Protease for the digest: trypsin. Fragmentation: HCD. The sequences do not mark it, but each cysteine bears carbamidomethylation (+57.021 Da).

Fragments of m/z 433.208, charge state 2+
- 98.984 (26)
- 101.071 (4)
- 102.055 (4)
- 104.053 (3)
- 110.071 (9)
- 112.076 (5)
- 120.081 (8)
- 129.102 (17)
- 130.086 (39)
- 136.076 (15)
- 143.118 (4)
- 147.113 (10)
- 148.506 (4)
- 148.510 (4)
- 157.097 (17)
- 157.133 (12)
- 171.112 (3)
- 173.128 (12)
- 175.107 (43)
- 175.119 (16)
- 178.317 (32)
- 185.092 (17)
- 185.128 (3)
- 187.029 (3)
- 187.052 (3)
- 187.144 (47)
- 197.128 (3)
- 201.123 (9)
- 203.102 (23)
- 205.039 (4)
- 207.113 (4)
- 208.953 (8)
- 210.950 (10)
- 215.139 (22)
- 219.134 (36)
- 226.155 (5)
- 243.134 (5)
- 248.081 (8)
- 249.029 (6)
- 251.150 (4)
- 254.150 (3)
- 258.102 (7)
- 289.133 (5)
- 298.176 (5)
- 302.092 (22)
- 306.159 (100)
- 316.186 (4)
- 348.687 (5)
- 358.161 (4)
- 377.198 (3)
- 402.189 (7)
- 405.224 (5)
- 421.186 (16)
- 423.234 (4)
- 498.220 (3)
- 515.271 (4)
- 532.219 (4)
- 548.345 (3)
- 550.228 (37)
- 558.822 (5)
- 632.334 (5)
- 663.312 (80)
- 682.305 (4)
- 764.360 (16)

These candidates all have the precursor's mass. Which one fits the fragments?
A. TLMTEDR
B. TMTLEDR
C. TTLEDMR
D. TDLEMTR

C, which is TTLEDMR.

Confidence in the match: 0.99
Ions assigned: imm(E) 102.055 | imm(M) 104.053 | a2+ 175.107 | y1+ 175.119 | b2-H2O+ 185.092 | internal TL-CO 187.144 | internal TL-H2O 197.128 | b2+ 203.102 | internal TL 215.139 | internal LE 243.134 | y2-NH3+ 289.133 | b3-H2O+ 298.176 | y2+ 306.159 | b3+ 316.186 | internal LED 358.161 | y3+ 421.186 | y4-H2O+ 532.219 | y4+ 550.228 | y5+ 663.312 | y6+ 764.360